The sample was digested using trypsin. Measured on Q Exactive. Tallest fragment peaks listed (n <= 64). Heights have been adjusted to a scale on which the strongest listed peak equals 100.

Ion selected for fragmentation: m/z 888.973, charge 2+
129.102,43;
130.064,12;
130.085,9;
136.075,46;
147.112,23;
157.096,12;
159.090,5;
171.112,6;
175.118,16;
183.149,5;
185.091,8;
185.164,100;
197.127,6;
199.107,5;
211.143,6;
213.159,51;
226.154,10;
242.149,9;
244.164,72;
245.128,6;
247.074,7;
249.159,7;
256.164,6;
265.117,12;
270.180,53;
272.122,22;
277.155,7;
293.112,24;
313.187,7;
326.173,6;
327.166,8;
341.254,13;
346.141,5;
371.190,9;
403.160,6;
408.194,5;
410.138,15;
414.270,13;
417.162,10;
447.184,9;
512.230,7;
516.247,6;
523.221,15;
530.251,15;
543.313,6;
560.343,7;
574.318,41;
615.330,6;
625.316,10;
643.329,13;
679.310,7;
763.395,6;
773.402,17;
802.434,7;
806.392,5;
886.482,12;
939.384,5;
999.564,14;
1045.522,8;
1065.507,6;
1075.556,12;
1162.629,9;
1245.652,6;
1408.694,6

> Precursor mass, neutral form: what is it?
1775.931 Da. Working: subtract the proton mass 1.00728 from the m/z, then multiply by 2.

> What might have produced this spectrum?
{"LVGVDMYIITEEGIPK": "99%"}

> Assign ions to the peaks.
m/z 129.102: y1-H2O
m/z 130.085: y1-NH3
m/z 136.075: Y immonium
m/z 147.112: y1
m/z 157.096: internal-VG
m/z 171.112: internal-GI
m/z 183.149: internal-IP-CO
m/z 185.164: a2
m/z 211.143: internal-IP
m/z 213.159: b2
m/z 226.154: y2-H2O
m/z 244.164: y2
m/z 247.074: internal-DM
m/z 249.159: internal-YI-CO
m/z 256.164: internal-VGV
m/z 270.180: b3
m/z 272.122: internal-GVD
m/z 277.155: internal-YI
m/z 346.141: internal-VDM
m/z 371.190: internal-VGVD
m/z 403.160: internal-GVDM
m/z 408.194: internal-MYI
m/z 410.138: internal-DMY
m/z 414.270: y4
m/z 417.162: internal-TEEG
m/z 523.221: internal-DMYI
m/z 543.313: y5
m/z 773.402: y7
m/z 886.482: y8
m/z 999.564: y9
m/z 1162.629: y10
m/z 1408.694: y12

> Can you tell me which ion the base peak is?
Peak at m/z 185.164, assigned a2: the first 2 residues (LV), charge 1+, minus CO.